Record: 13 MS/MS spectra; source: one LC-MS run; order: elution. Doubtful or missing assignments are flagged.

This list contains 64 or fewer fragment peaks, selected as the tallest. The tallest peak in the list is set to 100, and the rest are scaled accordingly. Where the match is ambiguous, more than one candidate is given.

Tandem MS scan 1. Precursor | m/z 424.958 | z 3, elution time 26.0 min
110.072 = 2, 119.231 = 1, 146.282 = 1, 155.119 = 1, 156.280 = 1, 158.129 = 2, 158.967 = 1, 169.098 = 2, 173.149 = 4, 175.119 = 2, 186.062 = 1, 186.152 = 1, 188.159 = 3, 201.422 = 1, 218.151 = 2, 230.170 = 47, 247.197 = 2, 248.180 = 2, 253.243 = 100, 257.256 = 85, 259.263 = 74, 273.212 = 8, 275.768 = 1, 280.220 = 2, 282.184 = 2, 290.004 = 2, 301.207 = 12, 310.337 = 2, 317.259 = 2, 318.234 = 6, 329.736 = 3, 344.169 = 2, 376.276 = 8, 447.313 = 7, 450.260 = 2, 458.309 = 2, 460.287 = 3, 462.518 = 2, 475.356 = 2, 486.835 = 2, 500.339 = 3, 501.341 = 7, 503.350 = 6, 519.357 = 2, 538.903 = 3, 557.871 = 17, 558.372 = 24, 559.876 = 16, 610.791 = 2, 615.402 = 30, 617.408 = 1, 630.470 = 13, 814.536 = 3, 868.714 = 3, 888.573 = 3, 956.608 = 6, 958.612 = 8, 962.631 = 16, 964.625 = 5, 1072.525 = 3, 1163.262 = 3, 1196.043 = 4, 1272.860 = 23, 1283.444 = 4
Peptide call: no reliable match
Observed mass: 1271.852 Da

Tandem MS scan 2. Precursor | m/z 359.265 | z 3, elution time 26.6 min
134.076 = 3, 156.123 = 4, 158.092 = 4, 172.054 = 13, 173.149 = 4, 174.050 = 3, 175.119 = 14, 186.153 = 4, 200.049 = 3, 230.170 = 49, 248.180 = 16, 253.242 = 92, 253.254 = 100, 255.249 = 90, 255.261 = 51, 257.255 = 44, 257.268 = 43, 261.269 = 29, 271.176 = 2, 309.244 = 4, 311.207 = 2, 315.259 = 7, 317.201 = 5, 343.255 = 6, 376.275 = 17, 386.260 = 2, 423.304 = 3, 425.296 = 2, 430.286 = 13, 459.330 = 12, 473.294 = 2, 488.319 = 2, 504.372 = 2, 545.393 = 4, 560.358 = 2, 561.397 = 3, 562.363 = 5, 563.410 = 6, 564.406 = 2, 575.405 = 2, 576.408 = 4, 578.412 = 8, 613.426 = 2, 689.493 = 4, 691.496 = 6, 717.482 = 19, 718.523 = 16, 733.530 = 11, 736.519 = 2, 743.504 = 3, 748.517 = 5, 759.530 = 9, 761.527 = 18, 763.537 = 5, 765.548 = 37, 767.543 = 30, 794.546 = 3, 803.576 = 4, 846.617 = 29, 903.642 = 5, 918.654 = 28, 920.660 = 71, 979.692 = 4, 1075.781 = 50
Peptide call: no reliable match
Observed mass: 1074.773 Da

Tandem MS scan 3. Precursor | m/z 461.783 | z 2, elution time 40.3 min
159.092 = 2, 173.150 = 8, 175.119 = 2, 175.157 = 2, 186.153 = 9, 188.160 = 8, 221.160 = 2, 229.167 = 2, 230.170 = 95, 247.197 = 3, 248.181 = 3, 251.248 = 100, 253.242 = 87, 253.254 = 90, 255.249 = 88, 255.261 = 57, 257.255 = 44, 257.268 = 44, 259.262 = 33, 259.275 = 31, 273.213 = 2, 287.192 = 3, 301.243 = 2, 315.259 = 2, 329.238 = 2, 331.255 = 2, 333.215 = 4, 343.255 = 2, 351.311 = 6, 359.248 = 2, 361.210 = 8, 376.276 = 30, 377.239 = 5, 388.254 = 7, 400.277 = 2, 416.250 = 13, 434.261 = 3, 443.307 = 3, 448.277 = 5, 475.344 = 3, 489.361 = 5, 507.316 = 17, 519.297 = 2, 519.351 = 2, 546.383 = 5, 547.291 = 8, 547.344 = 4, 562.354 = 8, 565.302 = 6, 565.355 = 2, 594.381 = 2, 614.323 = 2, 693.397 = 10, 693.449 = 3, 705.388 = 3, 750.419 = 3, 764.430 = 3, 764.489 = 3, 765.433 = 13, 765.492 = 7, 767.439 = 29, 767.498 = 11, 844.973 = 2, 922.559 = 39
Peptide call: no peptide assigned
Observed mass: 921.551 Da

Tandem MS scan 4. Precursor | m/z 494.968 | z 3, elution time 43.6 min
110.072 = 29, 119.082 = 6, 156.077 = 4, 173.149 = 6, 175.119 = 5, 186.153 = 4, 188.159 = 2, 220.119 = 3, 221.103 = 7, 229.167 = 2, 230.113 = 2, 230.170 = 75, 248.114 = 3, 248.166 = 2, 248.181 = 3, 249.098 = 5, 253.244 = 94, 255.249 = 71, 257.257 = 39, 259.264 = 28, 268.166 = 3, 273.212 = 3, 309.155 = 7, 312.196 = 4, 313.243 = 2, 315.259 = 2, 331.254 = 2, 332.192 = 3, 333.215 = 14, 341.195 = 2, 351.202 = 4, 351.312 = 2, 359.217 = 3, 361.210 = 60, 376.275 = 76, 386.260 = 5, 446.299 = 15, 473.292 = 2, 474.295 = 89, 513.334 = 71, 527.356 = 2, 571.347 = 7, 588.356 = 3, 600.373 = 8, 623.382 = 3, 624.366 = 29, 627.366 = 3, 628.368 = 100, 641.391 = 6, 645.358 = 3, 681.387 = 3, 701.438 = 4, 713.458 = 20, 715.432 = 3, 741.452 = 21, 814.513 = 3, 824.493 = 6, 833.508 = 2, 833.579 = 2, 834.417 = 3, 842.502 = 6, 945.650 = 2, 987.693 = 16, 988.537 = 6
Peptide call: unidentified
Observed mass: 1481.882 Da

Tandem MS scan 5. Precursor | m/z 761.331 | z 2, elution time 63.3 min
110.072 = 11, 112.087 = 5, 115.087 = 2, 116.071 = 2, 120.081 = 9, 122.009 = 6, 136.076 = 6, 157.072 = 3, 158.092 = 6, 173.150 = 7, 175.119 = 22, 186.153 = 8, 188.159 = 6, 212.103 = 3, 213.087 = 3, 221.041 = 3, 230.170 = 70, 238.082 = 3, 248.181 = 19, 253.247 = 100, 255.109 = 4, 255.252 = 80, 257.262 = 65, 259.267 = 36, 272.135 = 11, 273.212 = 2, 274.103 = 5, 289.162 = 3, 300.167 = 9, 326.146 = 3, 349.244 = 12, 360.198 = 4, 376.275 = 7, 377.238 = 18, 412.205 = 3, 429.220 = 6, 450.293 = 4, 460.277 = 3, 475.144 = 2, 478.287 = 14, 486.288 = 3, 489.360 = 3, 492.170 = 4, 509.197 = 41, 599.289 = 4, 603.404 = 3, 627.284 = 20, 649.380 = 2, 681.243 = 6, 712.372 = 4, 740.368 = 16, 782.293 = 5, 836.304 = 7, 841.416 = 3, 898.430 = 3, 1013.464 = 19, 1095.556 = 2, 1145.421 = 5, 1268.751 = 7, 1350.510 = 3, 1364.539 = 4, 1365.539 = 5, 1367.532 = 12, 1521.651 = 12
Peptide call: [+229.1629]-FTC[+45.9877]LTGDC[+45.9877]ANR (0.90)
Protein match: Thaumatin-like protein (KIW84_075949, A0A9D4VWB7)
Location: 94-104
Taxon: Pisum sativum
Observed mass: 1520.647 Da
Peak annotations:
230.17 cleaved tag
509.20 y4
175.12 y1
627.28 b3
1013.46 b7
377.24 b1
740.37 b4
478.29 b2
349.24 a1
1521.65 parent
272.14 y2-NH3
120.08 immonium F
158.09 y1-NH3
681.24 y6
1145.42 y10
274.10 int. TGD
782.29 y7
112.09 immonium R-NH3
712.37 a4
492.17 y4-NH3
450.29 a2
599.29 a3
360.20 y3
841.42 b5
289.16 y2
460.28 b2-H2O
898.43 b6

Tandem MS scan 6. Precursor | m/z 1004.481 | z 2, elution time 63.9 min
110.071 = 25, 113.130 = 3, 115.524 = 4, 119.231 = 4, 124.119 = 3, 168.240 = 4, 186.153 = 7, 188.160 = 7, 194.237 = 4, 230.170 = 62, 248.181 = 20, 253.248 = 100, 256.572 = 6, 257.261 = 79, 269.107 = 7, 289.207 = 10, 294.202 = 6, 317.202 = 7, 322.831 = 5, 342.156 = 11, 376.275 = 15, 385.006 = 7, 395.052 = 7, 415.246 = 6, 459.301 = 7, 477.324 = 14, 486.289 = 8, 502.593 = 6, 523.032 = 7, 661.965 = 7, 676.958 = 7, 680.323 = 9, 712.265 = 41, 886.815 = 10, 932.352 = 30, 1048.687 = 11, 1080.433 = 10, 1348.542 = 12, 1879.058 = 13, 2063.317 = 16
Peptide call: [+229.1629]-SC[+45.9877]MDYGFHMAITK[+229.1629] (0.90)
Observed mass: 2006.947 Da
Peak annotations:
230.17 cleaved tag
712.27 b4
932.35 b6
110.07 immonium H
376.28 y1
477.32 y2
342.16 int. GFH
289.21 a1
317.20 b1

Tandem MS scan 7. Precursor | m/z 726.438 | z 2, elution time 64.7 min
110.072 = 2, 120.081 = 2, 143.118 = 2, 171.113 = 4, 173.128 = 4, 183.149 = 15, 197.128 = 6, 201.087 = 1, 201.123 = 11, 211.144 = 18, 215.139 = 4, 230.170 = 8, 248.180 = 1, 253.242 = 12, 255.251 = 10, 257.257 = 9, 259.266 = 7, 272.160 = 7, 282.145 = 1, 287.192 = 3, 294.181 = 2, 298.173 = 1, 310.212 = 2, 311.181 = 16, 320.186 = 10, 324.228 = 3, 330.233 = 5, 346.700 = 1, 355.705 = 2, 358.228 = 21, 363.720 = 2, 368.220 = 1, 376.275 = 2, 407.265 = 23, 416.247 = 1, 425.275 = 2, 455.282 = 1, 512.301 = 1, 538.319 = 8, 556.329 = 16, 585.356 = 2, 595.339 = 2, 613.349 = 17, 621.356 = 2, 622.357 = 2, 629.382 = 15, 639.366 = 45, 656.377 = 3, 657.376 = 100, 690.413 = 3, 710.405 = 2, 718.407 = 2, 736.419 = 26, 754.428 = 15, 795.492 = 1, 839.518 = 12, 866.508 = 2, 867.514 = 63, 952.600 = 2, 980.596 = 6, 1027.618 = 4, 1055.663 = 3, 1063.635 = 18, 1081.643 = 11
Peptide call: unidentified
Observed mass: 1450.861 Da

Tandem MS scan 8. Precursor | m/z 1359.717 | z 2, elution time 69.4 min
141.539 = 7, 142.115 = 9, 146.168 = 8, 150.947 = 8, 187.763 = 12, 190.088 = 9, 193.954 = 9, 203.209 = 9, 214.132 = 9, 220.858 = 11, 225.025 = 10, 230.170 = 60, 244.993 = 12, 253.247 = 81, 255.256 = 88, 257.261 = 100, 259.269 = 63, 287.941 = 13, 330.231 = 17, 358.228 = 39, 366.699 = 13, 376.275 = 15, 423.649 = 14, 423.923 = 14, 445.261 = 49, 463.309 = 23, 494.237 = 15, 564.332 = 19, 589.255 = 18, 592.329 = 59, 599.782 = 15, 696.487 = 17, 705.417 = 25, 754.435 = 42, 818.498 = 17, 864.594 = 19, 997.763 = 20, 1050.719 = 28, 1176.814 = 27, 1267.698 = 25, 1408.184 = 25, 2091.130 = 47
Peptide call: no confident match
Observed mass: 2717.419 Da

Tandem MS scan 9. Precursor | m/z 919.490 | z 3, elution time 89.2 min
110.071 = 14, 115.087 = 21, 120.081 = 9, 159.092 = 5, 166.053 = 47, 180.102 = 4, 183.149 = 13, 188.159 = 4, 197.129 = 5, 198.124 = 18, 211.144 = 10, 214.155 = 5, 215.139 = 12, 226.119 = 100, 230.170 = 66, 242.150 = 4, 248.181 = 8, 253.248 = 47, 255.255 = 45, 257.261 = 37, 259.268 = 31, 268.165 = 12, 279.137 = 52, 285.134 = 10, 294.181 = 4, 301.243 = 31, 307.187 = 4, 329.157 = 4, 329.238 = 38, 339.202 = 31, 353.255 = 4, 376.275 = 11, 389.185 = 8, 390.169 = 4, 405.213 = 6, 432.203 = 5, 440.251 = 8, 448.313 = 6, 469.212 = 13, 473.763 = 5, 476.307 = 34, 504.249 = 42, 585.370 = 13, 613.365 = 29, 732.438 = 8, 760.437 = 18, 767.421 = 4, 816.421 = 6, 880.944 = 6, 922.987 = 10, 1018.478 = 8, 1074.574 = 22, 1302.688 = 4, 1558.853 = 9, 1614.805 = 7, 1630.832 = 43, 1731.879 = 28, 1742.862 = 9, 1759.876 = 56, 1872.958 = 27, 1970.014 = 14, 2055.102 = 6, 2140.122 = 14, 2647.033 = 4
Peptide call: unknown
Observed mass: 2755.448 Da

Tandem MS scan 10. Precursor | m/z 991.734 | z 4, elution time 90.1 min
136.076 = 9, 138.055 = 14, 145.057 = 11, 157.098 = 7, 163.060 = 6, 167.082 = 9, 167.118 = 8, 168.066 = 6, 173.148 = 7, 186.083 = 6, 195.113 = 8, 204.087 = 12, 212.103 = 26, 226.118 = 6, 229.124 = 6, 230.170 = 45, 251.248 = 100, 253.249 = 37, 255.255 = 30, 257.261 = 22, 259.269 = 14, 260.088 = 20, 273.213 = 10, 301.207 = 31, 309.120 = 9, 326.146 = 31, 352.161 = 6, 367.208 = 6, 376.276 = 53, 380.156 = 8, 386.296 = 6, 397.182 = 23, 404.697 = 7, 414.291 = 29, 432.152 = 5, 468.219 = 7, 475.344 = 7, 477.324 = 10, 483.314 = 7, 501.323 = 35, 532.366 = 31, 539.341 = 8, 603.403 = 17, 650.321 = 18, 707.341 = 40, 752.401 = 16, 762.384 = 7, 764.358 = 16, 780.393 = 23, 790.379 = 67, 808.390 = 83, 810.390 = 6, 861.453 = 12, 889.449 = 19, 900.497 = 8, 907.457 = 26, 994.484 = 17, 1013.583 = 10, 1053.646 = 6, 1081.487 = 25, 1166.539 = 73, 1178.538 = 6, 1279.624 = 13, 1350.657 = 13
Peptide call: unassigned
Observed mass: 3962.907 Da

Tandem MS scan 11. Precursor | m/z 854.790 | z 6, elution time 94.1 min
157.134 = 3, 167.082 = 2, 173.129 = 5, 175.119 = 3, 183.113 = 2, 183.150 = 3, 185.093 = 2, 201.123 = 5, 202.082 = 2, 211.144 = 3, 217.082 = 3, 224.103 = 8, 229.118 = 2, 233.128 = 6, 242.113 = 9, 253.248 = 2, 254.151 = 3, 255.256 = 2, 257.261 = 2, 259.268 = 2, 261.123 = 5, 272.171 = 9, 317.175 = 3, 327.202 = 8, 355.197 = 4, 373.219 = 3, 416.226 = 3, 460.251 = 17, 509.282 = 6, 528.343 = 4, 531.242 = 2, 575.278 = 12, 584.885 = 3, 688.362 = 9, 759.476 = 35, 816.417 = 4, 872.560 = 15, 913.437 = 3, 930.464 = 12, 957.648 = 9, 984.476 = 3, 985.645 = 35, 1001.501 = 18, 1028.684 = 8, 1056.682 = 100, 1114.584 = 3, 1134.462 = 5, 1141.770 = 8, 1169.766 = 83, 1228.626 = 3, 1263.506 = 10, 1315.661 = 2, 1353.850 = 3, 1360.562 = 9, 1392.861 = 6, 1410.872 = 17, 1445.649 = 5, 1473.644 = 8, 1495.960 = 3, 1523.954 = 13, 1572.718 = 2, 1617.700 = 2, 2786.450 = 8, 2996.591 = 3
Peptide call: none found
Observed mass: 5122.696 Da

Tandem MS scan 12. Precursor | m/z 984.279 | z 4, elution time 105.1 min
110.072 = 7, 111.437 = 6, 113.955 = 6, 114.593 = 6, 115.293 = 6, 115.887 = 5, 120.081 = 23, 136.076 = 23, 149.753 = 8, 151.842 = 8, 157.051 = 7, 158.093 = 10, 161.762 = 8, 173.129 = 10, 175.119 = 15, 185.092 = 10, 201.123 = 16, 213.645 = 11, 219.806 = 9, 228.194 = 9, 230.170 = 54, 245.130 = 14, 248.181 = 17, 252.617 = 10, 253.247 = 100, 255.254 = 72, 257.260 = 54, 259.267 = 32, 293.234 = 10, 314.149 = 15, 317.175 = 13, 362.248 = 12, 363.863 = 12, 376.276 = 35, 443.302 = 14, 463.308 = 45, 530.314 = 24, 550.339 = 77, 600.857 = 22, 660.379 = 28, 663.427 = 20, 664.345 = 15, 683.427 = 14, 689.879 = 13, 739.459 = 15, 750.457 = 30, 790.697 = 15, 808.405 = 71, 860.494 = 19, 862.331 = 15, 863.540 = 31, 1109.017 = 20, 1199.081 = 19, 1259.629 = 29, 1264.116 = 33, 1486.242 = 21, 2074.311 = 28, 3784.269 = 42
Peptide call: (+229.16)-ESLTSLLNLMAAYREEDDYTVLSNLISISSK(+229.16) (0.90)
Bonds covered: 8 of 30
Observed mass: 3933.087 Da
Peak annotations:
550.34 y3
230.17 cleaved tag
463.31 y2
376.28 y1
1264.12 b20-H2O(2+)
863.54 y6
750.46 y5
660.38 b4
136.08 immonium Y
663.43 y4
860.49 b6

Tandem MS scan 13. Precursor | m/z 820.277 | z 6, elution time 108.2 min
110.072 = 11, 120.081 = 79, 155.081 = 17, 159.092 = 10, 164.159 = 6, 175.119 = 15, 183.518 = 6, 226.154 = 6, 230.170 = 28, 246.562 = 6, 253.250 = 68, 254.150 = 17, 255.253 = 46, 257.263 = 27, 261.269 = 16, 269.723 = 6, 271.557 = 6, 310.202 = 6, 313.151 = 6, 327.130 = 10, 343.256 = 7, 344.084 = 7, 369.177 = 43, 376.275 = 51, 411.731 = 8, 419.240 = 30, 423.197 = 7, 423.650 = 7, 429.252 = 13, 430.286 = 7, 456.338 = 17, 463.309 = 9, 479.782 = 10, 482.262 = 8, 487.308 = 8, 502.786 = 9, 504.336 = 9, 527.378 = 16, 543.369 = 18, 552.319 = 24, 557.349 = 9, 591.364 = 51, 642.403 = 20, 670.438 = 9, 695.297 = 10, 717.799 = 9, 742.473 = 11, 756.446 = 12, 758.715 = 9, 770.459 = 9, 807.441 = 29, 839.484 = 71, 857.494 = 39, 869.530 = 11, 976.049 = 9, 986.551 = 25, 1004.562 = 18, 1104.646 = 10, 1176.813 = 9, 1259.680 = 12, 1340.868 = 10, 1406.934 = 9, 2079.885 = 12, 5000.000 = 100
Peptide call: (+229.16)-LLADQSFVSSILASLPGVDPNDPSVK(+229.16)DLLASMQNQSESQK(+229.16) (0.90)
Bonds covered: 11 of 39
Protein match: 26S proteasome non-ATPase regulatory subunit 4 homolog (KIW84_043059, A0A9D5AU64)
Location: 348-387
Taxon: Pisum sativum
Observed mass: 4915.618 Da
Peak annotations:
120.08 immonium F
839.48 b6-H2O
376.28 y1
591.36 y3
369.18 int. PGVD
857.49 b6
807.44 y5
230.17 cleaved tag
986.55 b7-H2O
642.40 b4
1004.56 b7
456.34 b2
254.15 int. PGV
527.38 b3
756.45 int. PSVK(+229.16)D
1259.68 b10-H2O
869.53 int. PSVK(+229.16)DL
327.13 int. DPN
504.34 y2
770.46 b5
487.31 y2-NH3
343.26 b1

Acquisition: Organism(s): Lathyrus oleraceus subsp. oleraceus. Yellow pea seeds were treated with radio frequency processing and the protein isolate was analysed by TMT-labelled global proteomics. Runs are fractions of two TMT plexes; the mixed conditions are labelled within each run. Protein isolate from pea seeds, TMT labelling, fractionation into 8 fractions per plex, LC-MS/MS on Q Exactive. Peptides were generated by digestion with trypsin. Mass spectrometer: Q Exactive.